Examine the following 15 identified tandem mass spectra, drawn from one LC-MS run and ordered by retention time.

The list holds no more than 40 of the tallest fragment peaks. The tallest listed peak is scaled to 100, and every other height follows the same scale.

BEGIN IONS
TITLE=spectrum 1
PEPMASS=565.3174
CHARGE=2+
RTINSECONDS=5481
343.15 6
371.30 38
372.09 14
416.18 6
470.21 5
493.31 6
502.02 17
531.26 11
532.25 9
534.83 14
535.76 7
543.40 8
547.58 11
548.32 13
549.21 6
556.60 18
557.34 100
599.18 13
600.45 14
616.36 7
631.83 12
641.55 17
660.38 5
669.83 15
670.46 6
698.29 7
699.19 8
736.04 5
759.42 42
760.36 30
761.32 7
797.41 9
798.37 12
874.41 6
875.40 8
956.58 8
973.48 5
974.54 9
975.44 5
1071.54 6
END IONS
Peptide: RVDVEVVGTR
Confidence: secure, 99%
Calculated monoisotopic mass: 1128.6251 Da
Peak assignments: a3 343.15; b3 371.30; b4 470.21; y5 531.26; parent-18^2+ 556.60; b5 599.18; y6 660.38; b6 698.29; y7 759.42; b7 797.41; y8 874.41; y9-17 956.58; y9 973.48

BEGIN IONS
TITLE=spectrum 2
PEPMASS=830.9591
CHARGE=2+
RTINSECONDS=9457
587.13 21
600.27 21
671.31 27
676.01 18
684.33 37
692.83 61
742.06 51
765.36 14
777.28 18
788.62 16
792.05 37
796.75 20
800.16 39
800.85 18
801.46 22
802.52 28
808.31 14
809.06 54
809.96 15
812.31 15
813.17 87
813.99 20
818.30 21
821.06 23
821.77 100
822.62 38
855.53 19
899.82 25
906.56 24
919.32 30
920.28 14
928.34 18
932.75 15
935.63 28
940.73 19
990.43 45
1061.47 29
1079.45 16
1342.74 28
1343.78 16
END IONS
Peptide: YLPILAATNTQGVTAK
Confidence: probable, 90%
Calculated monoisotopic mass: 1659.9196 Da
Peak assignments: b5 600.27; b6 671.31; y14^2+ 692.83; y8 818.30; parent-18^2+ 821.77; y9 919.32; y9 13C 920.28; y10 990.43; y11 1061.47; b13 1342.74; b13 13C 1343.78

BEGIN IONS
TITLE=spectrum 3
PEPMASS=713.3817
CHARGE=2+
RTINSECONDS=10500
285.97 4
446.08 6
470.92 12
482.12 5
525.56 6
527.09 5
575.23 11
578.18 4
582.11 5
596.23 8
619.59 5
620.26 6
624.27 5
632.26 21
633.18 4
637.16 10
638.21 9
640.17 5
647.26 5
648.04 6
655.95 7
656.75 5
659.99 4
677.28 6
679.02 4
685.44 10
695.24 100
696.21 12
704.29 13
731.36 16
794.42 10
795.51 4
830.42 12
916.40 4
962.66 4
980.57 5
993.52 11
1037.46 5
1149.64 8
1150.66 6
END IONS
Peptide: AFTLYVVGEGIEK
Confidence: secure, 99%
Calculated monoisotopic mass: 1424.7551 Da
Peak assignments: y4 446.08; y5 575.23; b5-18 578.18; b5 596.23; y6 632.26; y6 13C 633.18; b6-18 677.28; b6 695.24; b6 13C 696.21; parent-18^2+ 704.29; y7 731.36; b7 794.42; b7 13C 795.51; y8 830.42; b9 980.57; y9 993.52; b10 1037.46

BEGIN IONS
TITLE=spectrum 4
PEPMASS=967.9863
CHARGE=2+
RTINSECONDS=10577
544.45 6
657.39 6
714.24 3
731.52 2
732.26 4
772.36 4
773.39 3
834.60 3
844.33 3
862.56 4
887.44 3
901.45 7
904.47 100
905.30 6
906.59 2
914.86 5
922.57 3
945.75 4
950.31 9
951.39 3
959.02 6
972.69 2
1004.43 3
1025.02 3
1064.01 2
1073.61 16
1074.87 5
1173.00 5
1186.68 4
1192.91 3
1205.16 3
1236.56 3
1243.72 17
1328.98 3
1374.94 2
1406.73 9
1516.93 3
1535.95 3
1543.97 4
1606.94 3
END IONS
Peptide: QTVAEYGLTAEDLGLAQR
Confidence: probable, 90%
Calculated monoisotopic mass: 1933.9745 Da
Peak assignments: y5 544.45; y6 657.39; b7-18 731.52; b7-17 732.26; y7 772.36; a8 834.60; b8 862.56; y8 901.45; parent-18^2+ 959.02; y9 972.69; y10 1073.61; y11 1186.68; y12 1243.72; y13 1406.73; y14 1535.95; b15-18 1543.97; y15 1606.94

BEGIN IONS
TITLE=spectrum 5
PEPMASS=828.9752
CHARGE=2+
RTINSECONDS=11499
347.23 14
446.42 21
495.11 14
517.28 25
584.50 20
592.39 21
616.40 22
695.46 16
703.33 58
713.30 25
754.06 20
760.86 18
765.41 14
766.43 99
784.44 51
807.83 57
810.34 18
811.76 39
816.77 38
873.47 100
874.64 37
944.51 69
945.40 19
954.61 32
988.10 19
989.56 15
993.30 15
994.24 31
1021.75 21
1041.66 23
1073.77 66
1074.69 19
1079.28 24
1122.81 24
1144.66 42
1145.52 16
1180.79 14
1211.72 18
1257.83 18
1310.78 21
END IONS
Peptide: ASLQLAEAGLSVAVLSK
Confidence: secure, 99%
Calculated monoisotopic mass: 1655.9458 Da
Peak assignments: y3 347.23; y4 446.42; y5 517.28; b6 584.50; y6 616.40; b7-18 695.46; y7 703.33; b7 713.30; b8-18 766.43; b8 784.44; y8 816.77; y9 873.47; y9 13C 874.64; y10 944.51; y10 13C 945.40; b10 954.61; b11 1041.66; y11 1073.77; y11 13C 1074.69; y12 1144.66; y12 13C 1145.52; b13 1211.72; y13 1257.83; b14 1310.78

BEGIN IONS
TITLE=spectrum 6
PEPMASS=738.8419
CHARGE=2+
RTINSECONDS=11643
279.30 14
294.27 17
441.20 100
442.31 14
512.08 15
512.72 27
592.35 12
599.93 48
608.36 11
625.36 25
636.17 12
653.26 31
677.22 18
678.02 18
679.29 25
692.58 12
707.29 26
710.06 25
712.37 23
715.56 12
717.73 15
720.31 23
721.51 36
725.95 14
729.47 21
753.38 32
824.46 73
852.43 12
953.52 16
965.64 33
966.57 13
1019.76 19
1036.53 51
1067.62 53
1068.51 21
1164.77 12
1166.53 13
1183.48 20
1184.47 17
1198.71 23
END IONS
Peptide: DYMNEAQLAFFK
Confidence: secure, 99%
Calculated monoisotopic mass: 1475.6755 Da
Peak assignments: b2 279.30; y2 294.27; y3 441.20; y3 13C 442.31; y10^2+ 599.93; y5-17 608.36; y5 625.36; b5-17 636.17; b5 653.26; b6-17 707.29; y6 753.38; y7 824.46; b7 852.43; y8 953.52; b8 965.64; b8 13C 966.57; b9 1036.53; y9 1067.62; y9 13C 1068.51; b10-17 1166.53; b10 1183.48; b10 13C 1184.47; y10 1198.71

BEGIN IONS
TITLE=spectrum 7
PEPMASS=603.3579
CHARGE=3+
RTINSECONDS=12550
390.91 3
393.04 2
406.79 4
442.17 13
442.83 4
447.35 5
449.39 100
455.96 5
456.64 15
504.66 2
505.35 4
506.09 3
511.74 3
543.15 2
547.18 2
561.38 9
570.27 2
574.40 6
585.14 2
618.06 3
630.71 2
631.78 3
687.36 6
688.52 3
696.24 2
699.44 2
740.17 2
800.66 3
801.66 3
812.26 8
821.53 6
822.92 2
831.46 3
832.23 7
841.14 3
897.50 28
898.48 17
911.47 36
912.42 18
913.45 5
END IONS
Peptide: VSNIRDLLPILEQVAK
Confidence: probable, 90%
Calculated monoisotopic mass: 1807.0567 Da
Peak assignments: y8^2+ 449.39; b8^2+ 456.64; b10^2+ 561.38; b5 570.27; y5 574.40; y6 687.36; y6 13C 688.52; b15^2+ 831.46; y8 897.50; y8 13C 898.48; b8 911.47; b8 13C 912.42

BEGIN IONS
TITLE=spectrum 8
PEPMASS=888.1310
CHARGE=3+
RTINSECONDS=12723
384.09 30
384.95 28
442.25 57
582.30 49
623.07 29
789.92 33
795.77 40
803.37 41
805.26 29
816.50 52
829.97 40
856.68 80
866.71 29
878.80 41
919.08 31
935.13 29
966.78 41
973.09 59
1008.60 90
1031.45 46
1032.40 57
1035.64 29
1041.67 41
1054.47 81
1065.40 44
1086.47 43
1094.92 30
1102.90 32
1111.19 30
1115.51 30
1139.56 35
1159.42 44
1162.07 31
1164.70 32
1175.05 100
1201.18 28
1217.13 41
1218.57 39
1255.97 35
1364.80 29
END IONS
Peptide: VIAQGLPQEVQSNPAVIEAYLGASAH
Confidence: probable, 90%
Calculated monoisotopic mass: 2661.3762 Da
Peak assignments: a4 384.09; y5 442.25; b6 582.30; y16-18^2+ 805.26; b16^2+ 816.50; b19^2+ 973.09; y10 1031.45; b10 1035.64; b20^2+ 1054.47; b21^2+ 1111.19; b22^2+ 1139.56; b23^2+ 1175.05; b24^2+ 1218.57; b13 1364.80

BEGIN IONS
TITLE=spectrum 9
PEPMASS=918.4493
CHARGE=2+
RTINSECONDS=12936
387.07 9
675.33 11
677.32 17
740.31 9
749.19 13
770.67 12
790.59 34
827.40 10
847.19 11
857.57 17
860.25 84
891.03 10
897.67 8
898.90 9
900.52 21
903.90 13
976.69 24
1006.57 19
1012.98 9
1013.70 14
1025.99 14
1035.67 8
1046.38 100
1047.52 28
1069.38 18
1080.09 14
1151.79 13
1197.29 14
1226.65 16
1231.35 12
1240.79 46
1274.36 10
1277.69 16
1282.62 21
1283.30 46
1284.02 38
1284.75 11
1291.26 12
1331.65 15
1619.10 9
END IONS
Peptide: DIYLGDIWPTSDEIAK
Confidence: probable, 90%
Calculated monoisotopic mass: 1834.8989 Da
Peak assignments: b6 677.32; b7 790.59; y8 860.25; b8 976.69; y9 1046.38; y9 13C 1047.52; y12 1331.65

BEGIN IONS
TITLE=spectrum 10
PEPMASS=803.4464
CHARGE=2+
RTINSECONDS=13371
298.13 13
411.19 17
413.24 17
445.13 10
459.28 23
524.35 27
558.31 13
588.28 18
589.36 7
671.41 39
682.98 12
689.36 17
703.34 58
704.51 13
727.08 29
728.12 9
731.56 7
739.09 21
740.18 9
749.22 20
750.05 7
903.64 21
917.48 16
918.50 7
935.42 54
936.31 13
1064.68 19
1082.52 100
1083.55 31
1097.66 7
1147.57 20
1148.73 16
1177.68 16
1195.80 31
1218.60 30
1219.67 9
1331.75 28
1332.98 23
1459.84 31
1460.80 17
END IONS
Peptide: ALIILFMTDEALQK
Confidence: secure, 99%
Calculated monoisotopic mass: 1604.8848 Da
Peak assignments: b3 298.13; b4 411.19; y4 459.28; b5 524.35; y5 588.28; y5 13C 589.36; b6 671.41; y6 703.34; y6 13C 704.51; b8 903.64; y8-18 917.48; y8-18 13C 918.50; y8 935.42; y8 13C 936.31; y9 1082.52; y9 13C 1083.55; b10 1147.57; b10 13C 1148.73; y10 1195.80; b11 1218.60; b11 13C 1219.67; b12 1331.75; b13 1459.84; b13 13C 1460.80

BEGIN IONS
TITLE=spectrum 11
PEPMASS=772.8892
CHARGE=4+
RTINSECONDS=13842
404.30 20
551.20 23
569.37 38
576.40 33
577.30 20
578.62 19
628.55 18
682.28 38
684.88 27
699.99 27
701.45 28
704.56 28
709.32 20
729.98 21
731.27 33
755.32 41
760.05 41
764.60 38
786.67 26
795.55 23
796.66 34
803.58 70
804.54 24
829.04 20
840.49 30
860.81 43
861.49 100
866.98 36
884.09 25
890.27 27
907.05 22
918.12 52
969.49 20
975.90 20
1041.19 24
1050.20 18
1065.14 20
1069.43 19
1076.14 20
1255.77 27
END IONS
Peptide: EAATTLIGQGVDVLMQNTDSAAVVQTAQEK
Confidence: probable, 90%
Calculated monoisotopic mass: 3087.5394 Da
Peak assignments: y3 404.30; b6-18 569.37; y5 576.40; b13^2+ 628.55; y6 704.56; y15-18^2+ or y7-17 786.67; y15^2+ 795.55; y7 803.58; y7 13C 804.54; y16^2+ 860.81; y20-18^2+ 1065.14; b13 1255.77

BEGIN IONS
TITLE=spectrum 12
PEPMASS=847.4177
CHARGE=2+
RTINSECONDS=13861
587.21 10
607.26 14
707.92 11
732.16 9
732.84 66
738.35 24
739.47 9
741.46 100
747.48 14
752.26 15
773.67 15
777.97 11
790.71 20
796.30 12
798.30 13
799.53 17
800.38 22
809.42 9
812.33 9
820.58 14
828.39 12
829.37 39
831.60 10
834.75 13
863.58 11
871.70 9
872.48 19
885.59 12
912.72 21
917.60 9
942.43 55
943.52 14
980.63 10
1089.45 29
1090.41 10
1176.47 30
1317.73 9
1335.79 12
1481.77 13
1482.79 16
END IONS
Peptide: VIFGTSFGFMESMLK
Confidence: secure, 99%
Calculated monoisotopic mass: 1692.8255 Da
Peak assignments: b6-18 587.21; y5 607.26; y6 738.35; y6 13C 739.47; y13^2+ 741.46; b7 752.26; b8 809.42; y8 942.43; y8 13C 943.52; y9 1089.45; y9 13C 1090.41; y10 1176.47; y13 1481.77

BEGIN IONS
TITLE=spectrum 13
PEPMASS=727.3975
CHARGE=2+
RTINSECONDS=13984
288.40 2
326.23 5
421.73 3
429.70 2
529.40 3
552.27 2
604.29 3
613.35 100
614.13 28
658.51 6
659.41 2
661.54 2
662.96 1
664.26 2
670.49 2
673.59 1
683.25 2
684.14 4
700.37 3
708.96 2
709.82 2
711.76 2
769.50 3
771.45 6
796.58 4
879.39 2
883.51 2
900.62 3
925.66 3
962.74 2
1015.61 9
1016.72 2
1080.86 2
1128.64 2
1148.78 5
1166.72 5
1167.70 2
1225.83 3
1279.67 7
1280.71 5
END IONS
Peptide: DLPLDEIEQIIR
Confidence: secure, 99%
Calculated monoisotopic mass: 1452.7824 Da
Peak assignments: b3 326.23; y4 529.40; y10^2+ 613.35; y5 658.51; y5 13C 659.41; y6 771.45; b7 796.58; y7 900.62; b8 925.66; y8 1015.61; y8 13C 1016.72; y9 1128.64; b10-18 1148.78; b10 1166.72; b10 13C 1167.70; y10 1225.83; b11 1279.67; b11 13C 1280.71

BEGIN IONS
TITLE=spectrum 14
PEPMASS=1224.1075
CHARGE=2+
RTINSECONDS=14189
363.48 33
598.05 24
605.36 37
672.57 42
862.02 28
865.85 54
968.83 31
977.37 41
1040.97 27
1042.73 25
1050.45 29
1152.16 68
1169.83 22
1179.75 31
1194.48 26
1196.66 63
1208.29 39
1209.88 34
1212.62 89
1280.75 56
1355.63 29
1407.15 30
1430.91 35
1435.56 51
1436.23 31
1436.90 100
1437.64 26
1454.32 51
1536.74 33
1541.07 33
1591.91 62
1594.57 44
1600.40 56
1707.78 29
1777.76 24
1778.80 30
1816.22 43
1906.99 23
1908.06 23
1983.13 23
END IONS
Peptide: LAEAGVEADGVEVDNILFELESK
Confidence: probable, 90%
Calculated monoisotopic mass: 2446.2115 Da
Peak assignments: y3 363.48; y5 605.36; b14 1355.63; y12 1435.56; y14 1591.91; y16 1777.76; y16 13C 1778.80; y17 1906.99; y17 13C 1908.06

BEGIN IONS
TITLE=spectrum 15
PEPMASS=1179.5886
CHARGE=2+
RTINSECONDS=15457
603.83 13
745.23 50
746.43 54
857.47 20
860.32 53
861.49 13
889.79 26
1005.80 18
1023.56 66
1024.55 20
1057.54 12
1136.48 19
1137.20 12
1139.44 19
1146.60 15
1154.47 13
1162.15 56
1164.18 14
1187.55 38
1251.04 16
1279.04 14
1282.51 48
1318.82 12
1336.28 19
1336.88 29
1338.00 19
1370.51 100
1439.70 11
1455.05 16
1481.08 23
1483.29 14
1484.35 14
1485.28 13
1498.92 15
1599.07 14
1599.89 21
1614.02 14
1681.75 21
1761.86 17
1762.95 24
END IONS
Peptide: QQNLLYDFSLIYDPMAIASR
Confidence: probable, 90%
Calculated monoisotopic mass: 2357.1726 Da
Peak assignments: y7 745.23; b7-18 857.47; y8 860.32; y8 13C 861.49; y9 1023.56; y9 13C 1024.55; y10 1136.48; y12 1336.88; y12 13C 1338.00; b12 1498.92; y15 1761.86

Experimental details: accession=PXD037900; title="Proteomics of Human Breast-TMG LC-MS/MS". Experimental condition: organism: Homo sapiens; material: decellularized breast tissue extracellular matrix; method: nanoLC-MS/MS, LTQ-Orbitrap Elite. Digest: trypsin. Precursor fragmentation: CID. Fragment m/z values are accurate only to about 0.5.